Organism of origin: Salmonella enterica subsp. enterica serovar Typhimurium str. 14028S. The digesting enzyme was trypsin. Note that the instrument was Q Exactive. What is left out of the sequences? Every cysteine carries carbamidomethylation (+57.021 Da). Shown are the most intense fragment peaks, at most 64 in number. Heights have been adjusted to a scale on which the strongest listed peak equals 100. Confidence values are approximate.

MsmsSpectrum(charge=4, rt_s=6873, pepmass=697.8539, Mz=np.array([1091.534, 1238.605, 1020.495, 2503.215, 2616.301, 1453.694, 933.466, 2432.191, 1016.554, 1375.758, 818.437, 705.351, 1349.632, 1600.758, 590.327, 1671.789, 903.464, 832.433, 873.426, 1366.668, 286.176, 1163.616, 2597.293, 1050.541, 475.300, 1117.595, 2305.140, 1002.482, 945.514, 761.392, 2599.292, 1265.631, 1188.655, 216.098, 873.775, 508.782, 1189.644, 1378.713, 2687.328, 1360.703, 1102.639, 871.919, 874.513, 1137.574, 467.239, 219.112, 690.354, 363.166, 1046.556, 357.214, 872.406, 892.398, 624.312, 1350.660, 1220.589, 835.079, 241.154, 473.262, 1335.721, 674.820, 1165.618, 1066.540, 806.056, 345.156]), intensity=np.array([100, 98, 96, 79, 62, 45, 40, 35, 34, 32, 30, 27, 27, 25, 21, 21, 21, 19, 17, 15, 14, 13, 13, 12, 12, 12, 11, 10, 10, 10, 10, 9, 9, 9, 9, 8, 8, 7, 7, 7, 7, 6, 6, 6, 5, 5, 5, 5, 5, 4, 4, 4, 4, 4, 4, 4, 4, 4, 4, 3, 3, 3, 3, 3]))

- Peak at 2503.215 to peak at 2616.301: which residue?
  The residue mass of leucine or isoleucine (L/I) is 113.084, which matches the gap of 113.086.

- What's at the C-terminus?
  K, that is, lysine.

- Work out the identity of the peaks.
  - 475.30: y4
- 590.33: y5 +D
- 705.35: y6 +D
- 818.44: y7 +L
- 1020.50: y9 +SD
- 1091.53: y10 +A
- 1238.61: y11 +F
- 1366.67: y12 +Q
- 1453.69: y13 +S
- 1600.76: y14 +F
- 1671.79: y15 +A
- 871.92: y16²⁺ +A
- 2432.19: y21
- 2503.22: y22 +A
- 835.08: y22³⁺
- 2616.30: y23 +L
- 2687.33: y24 +A
- 286.18: b3 +TAL
- 357.21: b4 +A
- 933.47: b8
- 467.24: b8²⁺
- 1046.56: b9 +L
- 1117.60: b10 +A
- 1188.66: b11 +A
- 1335.72: b12 +F
- 1002.48: y9-H2O
- 1220.59: y11-H2O
- 1349.63: y12-NH3
- 674.82: y12-H2O²⁺
- 2599.29: y23-NH3
- 216.10: int SQ
- 219.11: int AF
- 363.17: int AQY

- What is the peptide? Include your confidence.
  TALAQYRELAAFSQFASDLDDATRK, high, 99%

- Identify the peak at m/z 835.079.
  m/z 835.079: y22³⁺, the last 22 residues (AQYRELAAFSQFASDLDDATRK), charge 3+.

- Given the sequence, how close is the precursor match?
  The error is +1.3 ppm, given a calculated m/z of 697.8530.

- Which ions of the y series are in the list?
  y4, y5, y6, y7, y9, y10, y11, y12, y13, y14, y15, y16, y21, y22, y23 and y24.